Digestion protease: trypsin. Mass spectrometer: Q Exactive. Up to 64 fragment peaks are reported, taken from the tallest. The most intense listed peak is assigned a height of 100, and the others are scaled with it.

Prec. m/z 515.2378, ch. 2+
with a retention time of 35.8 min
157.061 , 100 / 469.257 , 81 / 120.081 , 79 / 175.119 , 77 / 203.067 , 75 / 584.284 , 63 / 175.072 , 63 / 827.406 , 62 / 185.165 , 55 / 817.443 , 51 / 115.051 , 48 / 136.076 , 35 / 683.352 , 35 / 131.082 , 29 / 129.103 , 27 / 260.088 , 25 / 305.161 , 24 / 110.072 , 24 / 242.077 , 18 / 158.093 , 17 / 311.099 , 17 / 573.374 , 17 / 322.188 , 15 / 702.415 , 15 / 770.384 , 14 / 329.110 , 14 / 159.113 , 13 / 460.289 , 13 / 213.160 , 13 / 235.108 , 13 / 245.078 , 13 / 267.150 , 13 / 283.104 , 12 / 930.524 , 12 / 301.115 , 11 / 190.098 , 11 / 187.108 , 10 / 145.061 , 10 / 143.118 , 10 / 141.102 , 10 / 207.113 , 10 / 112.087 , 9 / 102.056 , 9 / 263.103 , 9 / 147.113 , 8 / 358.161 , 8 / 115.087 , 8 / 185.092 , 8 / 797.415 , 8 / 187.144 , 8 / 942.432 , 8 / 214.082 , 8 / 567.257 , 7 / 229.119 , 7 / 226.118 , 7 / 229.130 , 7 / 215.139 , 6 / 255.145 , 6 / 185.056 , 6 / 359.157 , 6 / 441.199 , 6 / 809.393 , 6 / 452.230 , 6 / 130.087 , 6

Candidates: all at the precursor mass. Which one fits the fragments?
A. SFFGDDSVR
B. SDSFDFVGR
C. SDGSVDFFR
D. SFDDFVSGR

The answer is C. Series b and y, matched ions: 3 for A, 4 for B, 10 for C and 3 for D.

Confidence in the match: 99%
Explained peaks: 112.087 R-17 immonium; 120.081 F immonium; 145.061 GS internal; 158.093 y_1-17; 159.113 SV-28 internal; 175.072 a_2; 175.119 y_1; 185.056 b_2-18; 187.108 SV internal; 203.067 b_2; 235.108 DF-28 internal; 242.077 b_3-18; 260.088 b_3; 263.103 DF internal; 305.161 y_2-17; 322.188 y_2; 329.110 b_4-18; 359.157 DGSV internal; 452.230 y_3-17; 469.257 y_3; 567.257 y_4-17; 584.284 y_4; 683.352 y_5; 770.384 y_6; 809.393 y_7-18; 827.406 y_7; 942.432 y_8
Likely co-fragmented peptide: VLDELTLAR (2+), giving 213.160 b_2; 460.289 y_4; 573.374 y_5; 702.415 y_6; 817.443 y_7; 930.524 y_8